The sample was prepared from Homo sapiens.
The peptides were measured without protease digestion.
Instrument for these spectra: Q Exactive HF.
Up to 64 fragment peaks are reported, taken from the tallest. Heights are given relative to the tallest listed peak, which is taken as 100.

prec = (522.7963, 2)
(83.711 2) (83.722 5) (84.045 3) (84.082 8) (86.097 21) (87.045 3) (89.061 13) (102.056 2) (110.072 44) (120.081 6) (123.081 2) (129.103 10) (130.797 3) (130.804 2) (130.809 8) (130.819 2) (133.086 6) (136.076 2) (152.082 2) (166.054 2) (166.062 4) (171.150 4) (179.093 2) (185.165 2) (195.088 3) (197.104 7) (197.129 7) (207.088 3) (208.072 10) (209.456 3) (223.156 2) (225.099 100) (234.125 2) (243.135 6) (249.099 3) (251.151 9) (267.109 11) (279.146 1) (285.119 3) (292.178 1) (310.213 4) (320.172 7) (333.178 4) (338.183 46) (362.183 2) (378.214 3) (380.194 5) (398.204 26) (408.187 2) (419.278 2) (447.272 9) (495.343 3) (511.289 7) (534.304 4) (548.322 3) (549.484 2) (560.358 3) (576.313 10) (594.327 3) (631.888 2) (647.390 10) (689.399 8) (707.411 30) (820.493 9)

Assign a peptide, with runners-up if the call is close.
SHLPVIHEL
Match confidence: 0.99

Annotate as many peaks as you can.
y3 = 398.20 | y4 = 511.29 | y6 = 707.41 | y7 = 820.49 | b2 = 225.10 | b3 = 338.18 | b5 = 534.30 | b6 = 647.39 | y2-H2O = 243.14 | y3-H2O = 380.19 | y6-H2O = 689.40 | b2-H2O = 207.09 | b3-H2O = 320.17 | a2 = 197.10 | internal PV = 197.13 | internal HL-CO = 223.16 | internal HE-H2O = 249.10 | internal HL = 251.15 | internal HE = 267.11 | internal LPV = 310.21 | internal HLPV = 447.27 | internal PVIHE = 576.31 | imm E-H2O = 84.05 | imm L/I = 86.10 | imm E = 102.06 | imm H = 110.07

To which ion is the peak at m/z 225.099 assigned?
Ion b2 is the peak at m/z 225.099: the first 2 residues (SH), charge 1+.

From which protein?
Protein DEPP1 (DEPP1, Q9NTK1), residues 204 to 212.

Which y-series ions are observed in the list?
y3, y4, y6 and y7.